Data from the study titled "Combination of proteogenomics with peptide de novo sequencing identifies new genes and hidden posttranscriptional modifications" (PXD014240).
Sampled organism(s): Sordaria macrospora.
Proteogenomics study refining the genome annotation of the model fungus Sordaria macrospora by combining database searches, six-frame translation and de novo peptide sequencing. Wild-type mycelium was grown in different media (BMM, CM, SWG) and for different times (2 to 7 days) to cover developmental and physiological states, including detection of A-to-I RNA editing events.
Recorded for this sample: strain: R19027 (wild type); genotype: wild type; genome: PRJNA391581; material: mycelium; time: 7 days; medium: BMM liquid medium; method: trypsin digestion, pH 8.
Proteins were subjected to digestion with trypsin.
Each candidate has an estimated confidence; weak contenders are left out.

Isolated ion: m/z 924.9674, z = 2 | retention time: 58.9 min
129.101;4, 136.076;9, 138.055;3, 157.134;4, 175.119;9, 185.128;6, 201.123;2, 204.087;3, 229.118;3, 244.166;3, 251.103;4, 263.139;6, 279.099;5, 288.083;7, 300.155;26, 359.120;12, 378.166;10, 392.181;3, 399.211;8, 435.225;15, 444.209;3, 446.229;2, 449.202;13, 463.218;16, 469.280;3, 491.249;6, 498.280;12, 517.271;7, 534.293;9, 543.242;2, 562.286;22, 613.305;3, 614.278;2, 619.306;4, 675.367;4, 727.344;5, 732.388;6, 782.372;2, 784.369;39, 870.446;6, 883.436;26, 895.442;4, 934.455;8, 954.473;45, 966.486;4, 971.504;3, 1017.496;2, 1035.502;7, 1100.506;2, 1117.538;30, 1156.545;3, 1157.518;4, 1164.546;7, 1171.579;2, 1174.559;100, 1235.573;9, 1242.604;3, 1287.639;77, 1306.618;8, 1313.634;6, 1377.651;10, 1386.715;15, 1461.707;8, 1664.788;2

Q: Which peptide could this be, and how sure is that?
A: ALDYVLGYAVGNDVSHR
Confidence: confident
Next best: -

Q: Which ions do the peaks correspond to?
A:
immonium Y	136.076
a2	157.134
y1	175.119
b2	185.128
internal LD-28	201.123
internal LD	229.118
internal DY-28	251.103
internal YV	263.139
internal DY	279.099
b3	300.155
internal DYV	378.166
internal LDY	392.181
y3	399.211
a4	435.225
b4	463.218
internal LDYV	491.249
y4	498.280
a5	534.293
b5	562.286
y5	613.305
b6	675.367
y6	727.344
b7	732.388
y7	784.369
y8	883.436
y9	954.473
b9	966.486
y10-17	1100.506
y10	1117.538
y11-18	1156.545
y11	1174.559
y12	1287.639
y13	1386.715
y15	1664.788
Probable second peptide in the scan: NGDAIAAAETPVM[Oxidation]DELSK (2+, m/z 924.44): y8 934.455, y9 1035.502, y10 1164.546, y11 1235.573, y12 1306.618, y13 1377.651